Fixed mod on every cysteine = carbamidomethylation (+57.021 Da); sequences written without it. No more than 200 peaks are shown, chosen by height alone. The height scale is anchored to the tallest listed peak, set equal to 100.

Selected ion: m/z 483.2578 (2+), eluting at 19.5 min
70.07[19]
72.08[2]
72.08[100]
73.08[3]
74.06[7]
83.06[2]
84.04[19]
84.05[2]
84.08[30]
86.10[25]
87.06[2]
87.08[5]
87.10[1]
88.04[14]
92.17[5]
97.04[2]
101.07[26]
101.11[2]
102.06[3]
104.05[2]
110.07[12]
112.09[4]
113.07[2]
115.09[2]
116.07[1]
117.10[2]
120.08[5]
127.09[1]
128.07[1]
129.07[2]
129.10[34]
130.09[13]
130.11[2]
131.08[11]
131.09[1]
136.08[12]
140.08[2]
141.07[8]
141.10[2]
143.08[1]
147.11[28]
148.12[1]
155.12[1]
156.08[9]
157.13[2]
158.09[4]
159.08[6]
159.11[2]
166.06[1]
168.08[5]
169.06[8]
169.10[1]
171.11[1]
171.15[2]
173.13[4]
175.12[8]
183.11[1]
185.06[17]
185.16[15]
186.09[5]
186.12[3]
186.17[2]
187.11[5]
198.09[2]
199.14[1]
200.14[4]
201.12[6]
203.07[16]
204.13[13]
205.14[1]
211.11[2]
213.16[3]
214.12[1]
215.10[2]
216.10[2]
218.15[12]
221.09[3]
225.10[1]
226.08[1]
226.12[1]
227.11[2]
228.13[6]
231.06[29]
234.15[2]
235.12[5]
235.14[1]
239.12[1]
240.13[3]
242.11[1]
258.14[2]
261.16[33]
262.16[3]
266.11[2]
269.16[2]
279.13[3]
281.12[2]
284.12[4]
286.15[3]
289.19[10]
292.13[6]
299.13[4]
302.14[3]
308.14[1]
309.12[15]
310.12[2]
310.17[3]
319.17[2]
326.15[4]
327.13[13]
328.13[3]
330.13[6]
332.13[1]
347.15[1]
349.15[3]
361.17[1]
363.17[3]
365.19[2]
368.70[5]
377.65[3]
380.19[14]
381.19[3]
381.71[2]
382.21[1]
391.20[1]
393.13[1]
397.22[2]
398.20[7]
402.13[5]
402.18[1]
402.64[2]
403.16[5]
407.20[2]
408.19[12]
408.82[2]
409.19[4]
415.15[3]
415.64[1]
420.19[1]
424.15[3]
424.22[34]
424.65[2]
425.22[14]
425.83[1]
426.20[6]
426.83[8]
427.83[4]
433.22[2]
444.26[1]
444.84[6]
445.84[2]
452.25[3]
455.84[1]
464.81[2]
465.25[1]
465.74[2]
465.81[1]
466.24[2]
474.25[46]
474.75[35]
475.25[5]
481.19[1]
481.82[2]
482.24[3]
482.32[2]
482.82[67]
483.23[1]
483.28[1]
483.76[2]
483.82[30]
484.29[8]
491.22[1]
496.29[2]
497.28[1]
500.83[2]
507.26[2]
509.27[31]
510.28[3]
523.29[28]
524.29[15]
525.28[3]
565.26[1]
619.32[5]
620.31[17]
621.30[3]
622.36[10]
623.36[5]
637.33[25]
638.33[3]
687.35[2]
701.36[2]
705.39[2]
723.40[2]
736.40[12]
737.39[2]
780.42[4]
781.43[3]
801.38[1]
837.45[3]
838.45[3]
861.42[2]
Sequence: QGGTVVYGGK
Posterior probability: 99%
Share of listed intensity explained: 45%
Protein: Alpha-aminoadipic semialdehyde dehydrogenase (Aldh7a1, Q9DBF1)
Protein positions: 391-400
Neutral mass: 964.501 Da
Ions assigned:
imm. V 72.08
parent-H2O(2+) 474.25
parent-H2O(2+) isotope 474.75
y1-H2O 129.10
y4 424.22
y3 261.16
imm. K-NH3 84.08
y1 147.11
y5 523.29
a1 101.07
imm. Q-NH3 84.04
y5 isotope 524.29
y4 isotope 425.22
b4-NH3 327.13
y2 204.13
y1-NH3 130.09
imm. Y 136.08
y6 622.36
b2-NH3 169.06
imm. T 74.06
b5-NH3 426.20
b2-H2O 168.08
b2 186.09
parent-H2O(2+) 2nd isotope 475.25
y2-NH3 187.11
y6 isotope 623.36
y8 780.42
a2 158.09
b4-H2O 326.15
y2-H2O 186.12
GTV-H2O internal 240.13
y9 837.45
y3 isotope 262.16
b4-NH3 isotope 328.13
y9 isotope 838.45
y8 isotope 781.43
imm. V isotope 73.08
y1-H2O isotope 130.11
GGT-H2O internal 198.09
y7-H2O 705.39
imm. K 101.11
b7-H2O 687.35
y7 723.40
GGT internal 216.10
GTV internal 258.14
y8-H2O(2+) 381.71
b3-H2O 225.10
b3-NH3 226.08
y1-NH3 isotope 131.09
y1 isotope 148.12
y2 isotope 205.14
Likely co-fragmented peptide: DDVQGYAAK/2 at m/z 483.73, with y2 218.15, b2 231.06, y3 289.19, b3 330.13, y4 452.25, y5 509.27, y6 637.33, y7 736.40

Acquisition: The sample was obtained from Mus musculus. Sample conditions: material: brain tryptic digest; dose: 100 ng peptide injected. Proteolysis: trypsin. Fragmentation was carried out by HCD, with Q Exactive as the instrument.